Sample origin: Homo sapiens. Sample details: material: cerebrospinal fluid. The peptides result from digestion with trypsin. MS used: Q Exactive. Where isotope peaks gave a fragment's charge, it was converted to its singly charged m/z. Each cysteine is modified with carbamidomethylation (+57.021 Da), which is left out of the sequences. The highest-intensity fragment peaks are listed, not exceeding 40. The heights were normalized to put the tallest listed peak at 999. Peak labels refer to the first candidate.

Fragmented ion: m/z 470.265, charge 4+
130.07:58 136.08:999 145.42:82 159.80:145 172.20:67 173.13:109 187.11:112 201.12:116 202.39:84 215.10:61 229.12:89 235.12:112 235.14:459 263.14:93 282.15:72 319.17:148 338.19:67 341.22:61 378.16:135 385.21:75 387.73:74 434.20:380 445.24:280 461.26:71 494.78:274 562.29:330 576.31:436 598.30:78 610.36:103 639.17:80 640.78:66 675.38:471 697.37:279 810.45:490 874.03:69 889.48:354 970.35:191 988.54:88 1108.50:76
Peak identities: 319.17 = y3, 434.20 = y4, 562.29 = y5, 675.38 = y6, 338.19 = y6 2+, 387.73 = y7 2+, 889.48 = y8, 445.24 = y8 2+, 988.54 = y9, 494.78 = y9 2+, 576.31 = y10 2+, 610.36 = b6-H2O, 173.13 = TV-CO internal, 187.11 = VD-CO internal, 201.12 = TV internal, 215.10 = VD internal, 229.12 = DL internal, 235.14 = VY-CO internal, 263.14 = VY internal, 378.16 = YVD internal, 136.08 = imm. Y
Suggested sequence: VKDLATVYVDVLKDSGR, probability 0.99
Modifications: none; Molecular formula: C83H140N22O27; Calculated mass: 1877.0258 Da; Bond coverage: 8 of 16; Protein match: Apolipoprotein A-I (APOA1, P02647); Order not fixed by the main ion series: V1-V7, S15-R17